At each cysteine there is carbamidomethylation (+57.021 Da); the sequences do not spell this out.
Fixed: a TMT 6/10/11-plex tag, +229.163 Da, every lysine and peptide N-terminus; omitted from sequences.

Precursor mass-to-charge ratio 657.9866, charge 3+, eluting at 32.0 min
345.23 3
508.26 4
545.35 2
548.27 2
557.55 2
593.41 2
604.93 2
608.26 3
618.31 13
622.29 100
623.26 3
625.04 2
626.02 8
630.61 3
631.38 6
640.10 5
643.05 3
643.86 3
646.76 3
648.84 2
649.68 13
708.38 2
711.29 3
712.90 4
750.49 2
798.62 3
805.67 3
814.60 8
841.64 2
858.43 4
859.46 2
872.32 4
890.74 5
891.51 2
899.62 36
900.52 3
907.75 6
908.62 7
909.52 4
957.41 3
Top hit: DQTGNNRVFYGNSDR
Estimated confidence: 99%
Mods: only the fixed ones; Elemental formula: C79[13C]4H127N26[15N]O29; Mass error: -0.9 ppm; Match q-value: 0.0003; Protein match: Retinoschisin (Rs1, Q9Z1L4); Position in protein: 168-182; Measured neutral mass: 1970.938 Da; Residues whose order the peaks leave open: Q2-R7, G11-D14
Fragment annotation: b1 = 345.23, b7(2+) = 508.26, y5 = 548.27, b9-H2O(2+) = 622.29, y6 = 711.29, b10(2+) = 712.90, y14(2+) = 814.60, y7 = 858.43, b14(2+) = 899.62, y8 = 957.41

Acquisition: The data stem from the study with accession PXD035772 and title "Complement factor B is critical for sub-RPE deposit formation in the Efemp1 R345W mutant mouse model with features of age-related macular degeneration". Organism(s): Mus musculus. Enzyme: trypsin. Spectra were acquired by CID fragmentation; the instrument was Orbitrap Fusion Lumos. Fragment m/z values are accurate only to about 0.5.